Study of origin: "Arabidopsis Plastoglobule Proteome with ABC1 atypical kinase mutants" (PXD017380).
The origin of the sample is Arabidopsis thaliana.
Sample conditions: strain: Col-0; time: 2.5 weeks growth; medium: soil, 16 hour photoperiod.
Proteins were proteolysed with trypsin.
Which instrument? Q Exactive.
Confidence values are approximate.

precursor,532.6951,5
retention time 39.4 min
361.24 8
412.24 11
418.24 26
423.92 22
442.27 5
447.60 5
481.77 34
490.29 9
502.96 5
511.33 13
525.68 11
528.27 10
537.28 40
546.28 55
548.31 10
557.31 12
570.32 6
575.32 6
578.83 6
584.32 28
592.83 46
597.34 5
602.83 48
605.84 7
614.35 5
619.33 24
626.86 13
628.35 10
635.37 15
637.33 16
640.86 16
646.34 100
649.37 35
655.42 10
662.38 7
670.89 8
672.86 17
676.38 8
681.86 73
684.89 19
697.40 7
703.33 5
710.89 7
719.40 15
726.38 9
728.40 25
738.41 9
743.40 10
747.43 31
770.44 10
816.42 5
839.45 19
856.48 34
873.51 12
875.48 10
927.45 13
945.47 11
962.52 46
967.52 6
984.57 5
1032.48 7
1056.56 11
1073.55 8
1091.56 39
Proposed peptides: not identified